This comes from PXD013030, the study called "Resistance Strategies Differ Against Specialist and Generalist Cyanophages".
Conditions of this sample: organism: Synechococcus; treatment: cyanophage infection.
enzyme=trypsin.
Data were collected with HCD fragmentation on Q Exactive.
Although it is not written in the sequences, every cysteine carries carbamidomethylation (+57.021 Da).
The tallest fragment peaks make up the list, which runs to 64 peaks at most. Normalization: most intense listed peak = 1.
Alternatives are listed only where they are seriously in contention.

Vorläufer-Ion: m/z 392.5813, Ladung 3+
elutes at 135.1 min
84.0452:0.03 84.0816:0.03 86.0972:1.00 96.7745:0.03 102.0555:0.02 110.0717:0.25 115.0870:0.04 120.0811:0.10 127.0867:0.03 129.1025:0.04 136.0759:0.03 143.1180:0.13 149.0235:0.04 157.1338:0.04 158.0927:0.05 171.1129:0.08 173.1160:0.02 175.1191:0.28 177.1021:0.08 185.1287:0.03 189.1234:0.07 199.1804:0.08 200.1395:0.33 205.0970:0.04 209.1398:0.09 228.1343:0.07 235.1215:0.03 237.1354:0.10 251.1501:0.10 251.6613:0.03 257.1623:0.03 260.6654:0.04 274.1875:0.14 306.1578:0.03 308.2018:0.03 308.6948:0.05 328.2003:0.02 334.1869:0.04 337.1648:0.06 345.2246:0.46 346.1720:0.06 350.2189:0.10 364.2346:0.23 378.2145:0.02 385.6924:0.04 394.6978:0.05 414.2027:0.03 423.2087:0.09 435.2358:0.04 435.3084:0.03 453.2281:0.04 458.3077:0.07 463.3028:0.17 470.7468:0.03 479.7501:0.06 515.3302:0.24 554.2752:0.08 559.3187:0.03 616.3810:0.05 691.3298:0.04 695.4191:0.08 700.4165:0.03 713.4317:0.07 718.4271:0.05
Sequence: IVHLPTGLAVR (almost certain, 99%)
PTMs: none | Formula: C54H94N16O13 | Theoretical neutral mass: 1174.7186 Da | Precursor error: +2.9 ppm | Cleavages seen: 8 of 10 | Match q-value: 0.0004 | Measured neutral mass: 1174.722 Da
Identified fragments:
ion	m/z
immonium L/I	86.0972
immonium H	110.0717
int GL-CO	143.1180
int LA-CO	157.1338
y1-NH3	158.0927
int GL	171.1129
y3^2	173.1160
y1	175.1191
int LA	185.1287
int VH-CO	209.1398
int VH	237.1354
int HL	251.1501
y2-NH3	257.1623
y2	274.1875
y6^2	308.6948
y3-NH3	328.2003
y3	345.2246
b3	350.2189
a4	435.3084
y4	458.3077
b4	463.3028
y5	515.3302
y6	616.3810
y7-H2O	695.4191
b7-H2O	700.4165
y7	713.4317
b7	718.4271